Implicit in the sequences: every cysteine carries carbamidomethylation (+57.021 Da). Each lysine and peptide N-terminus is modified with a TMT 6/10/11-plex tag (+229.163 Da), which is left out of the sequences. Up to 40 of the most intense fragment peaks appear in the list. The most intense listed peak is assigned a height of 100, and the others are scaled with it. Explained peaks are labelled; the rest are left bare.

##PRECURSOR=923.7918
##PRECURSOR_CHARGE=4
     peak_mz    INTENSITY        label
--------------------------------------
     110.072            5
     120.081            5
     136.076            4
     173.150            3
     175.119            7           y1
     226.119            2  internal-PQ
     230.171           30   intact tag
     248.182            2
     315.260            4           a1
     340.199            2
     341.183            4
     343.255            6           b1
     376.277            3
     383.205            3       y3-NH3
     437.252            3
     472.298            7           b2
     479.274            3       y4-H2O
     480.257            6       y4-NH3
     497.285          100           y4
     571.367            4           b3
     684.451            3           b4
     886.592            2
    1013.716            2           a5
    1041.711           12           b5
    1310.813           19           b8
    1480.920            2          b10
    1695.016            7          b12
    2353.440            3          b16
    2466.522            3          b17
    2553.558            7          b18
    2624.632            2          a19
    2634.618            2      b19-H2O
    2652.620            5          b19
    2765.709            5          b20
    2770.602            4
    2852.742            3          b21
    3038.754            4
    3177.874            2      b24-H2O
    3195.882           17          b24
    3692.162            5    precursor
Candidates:
#1 IEVIKPGDLGVDLTSKLSVISVEDPPQR: 0.99
Explained intensity: 87% | Backbone bonds with an ion: 16 of 27 | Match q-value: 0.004 | Residues the ladder does not order: P6-D8, L9-G10, V11-D12, L13-K16, V22-D24, P25-Q27

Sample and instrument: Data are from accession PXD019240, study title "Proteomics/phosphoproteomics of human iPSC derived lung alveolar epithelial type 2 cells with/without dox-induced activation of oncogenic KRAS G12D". The biological material was derived from Homo sapiens. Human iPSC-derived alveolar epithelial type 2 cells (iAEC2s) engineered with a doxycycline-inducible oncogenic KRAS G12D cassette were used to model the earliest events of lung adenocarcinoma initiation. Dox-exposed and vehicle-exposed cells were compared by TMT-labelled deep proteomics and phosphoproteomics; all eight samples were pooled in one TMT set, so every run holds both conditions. Conditions of this sample: strain: iPSC line with NKX2-1 GFP and SFTPC tdTomato reporters; material: iPSC-derived alveolar epithelial type 2 cells; genotype: doxycycline-inducible KRAS G12D in AAVS1; extract: whole proteome; tmt mix: doxycycline vs vehicle. Proteolytic enzyme: trypsin. The mass spectrometer was Q Exactive HF-X. The peak lists were processed by MaxQuant, which moves fragments of known charge to their 1+ m/z.